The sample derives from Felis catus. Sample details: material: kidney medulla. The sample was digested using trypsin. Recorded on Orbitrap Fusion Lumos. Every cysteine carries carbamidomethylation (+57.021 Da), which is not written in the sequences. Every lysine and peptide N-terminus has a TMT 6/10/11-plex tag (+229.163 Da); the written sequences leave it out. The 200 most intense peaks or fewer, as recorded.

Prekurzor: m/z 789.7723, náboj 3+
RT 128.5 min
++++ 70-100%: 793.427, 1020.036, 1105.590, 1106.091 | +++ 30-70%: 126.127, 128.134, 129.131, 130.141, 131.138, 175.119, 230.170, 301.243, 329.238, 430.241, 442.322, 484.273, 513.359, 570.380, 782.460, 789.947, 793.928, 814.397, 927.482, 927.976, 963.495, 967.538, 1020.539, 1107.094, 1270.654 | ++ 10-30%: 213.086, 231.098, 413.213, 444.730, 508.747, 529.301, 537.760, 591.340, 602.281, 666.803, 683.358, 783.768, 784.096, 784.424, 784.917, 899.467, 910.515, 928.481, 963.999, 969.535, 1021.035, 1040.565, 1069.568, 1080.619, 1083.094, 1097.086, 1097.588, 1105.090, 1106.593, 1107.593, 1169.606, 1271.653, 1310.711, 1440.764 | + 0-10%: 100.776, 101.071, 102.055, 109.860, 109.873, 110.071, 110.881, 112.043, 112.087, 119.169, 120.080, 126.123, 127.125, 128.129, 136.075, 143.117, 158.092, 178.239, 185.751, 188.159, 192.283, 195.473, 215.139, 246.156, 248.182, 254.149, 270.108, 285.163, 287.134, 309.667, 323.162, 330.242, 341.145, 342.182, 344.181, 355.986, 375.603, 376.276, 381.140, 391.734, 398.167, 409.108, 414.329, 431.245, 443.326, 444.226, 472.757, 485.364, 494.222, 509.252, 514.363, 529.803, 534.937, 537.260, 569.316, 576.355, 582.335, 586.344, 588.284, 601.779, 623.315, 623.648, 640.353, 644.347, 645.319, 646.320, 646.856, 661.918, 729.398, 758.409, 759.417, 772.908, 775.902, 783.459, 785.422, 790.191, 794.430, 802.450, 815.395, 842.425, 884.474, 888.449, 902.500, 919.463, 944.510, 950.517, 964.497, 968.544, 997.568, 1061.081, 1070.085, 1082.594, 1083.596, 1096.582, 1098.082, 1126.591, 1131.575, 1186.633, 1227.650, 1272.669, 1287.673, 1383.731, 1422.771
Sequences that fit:
  VLAGPDQGITEILMNRPSAR (very high)
Formula: C99[13C]4H176N29[15N]O31S | Monoisotopic mass: 2366.2943 Da | Error: +0.3 ppm | Intensity explained: 68% | Backbone bonds with an ion: 15 of 19 | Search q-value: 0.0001 | Taxon: Felis catus | Measured neutral mass: 2366.295 Da | Residues whose order the peaks leave open: P5-D6, L13-N15, P17-S18
Annotated peaks:
y1: 175.119
y2: 246.156
y4: 430.241
y5: 586.344
y8: 944.510
y8++: 472.757
y9++: 529.301
y10: 1186.633
y11: 1287.673
y11++: 644.347
y13++: 729.398
y14++: 793.427
y16++: 899.467
y17++: 927.976
y18++: 963.495
y19++: 1020.036
b1: 329.238
b2: 442.322
b3: 513.359
b4: 570.380
b6: 782.460
b7: 910.515
b8: 967.538
b9: 1080.619
b11: 1310.711
b16++: 969.535
y1-NH3: 158.092
y4-NH3: 413.213
y5-NH3: 569.316
y5-NH3++: 285.163
y6-NH3: 683.358
y6-NH3++: 342.182
y7-NH3: 814.397
y8-NH3: 927.482
y9-NH3: 1040.565
y10-NH3: 1169.606
y11-NH3: 1270.654
y12-NH3: 1383.731
y13-NH3: 1440.764
y14-NH3++: 784.917
y15-NH3++: 842.425
y17-NH3++: 919.463
b8-NH3: 950.517
a1: 301.243
a2: 414.329
a3: 485.364
precursor-H2O+++: 783.768
int PD: 213.086
int IT: 215.139
int TE: 231.098
int GPD: 270.108
int PDQ: 341.145
int ITE: 344.181
int GPDQ: 398.167
imm. Q: 101.071
imm. E: 102.055
imm. R-NH3: 112.087
cleaved tag: 230.170
tag reporter: 126.123
tag reporter: 126.127
tag reporter: 127.125
tag reporter: 128.129
tag reporter: 128.134
tag reporter: 129.131
tag reporter: 130.141
tag reporter: 131.138
b1 iso1: 330.242
y4 iso1: 431.245
b2 iso1: 443.326
b3 iso1: 514.363
y9++ iso1: 529.803
b6 iso1: 783.459
precursor-H2O+++ iso1: 784.096
precursor-H2O+++ iso2: 784.424
y14-NH3++ iso1: 785.422
y14++ iso1: 793.928
y14++ iso2: 794.430
y7-NH3 iso1: 815.395
y17++ iso1: 928.481
y18++ iso1: 963.999
y18++ iso2: 964.497
b8 iso1: 968.544
y19++ iso1: 1020.539
y19++ iso2: 1021.035
y11-NH3 iso1: 1271.653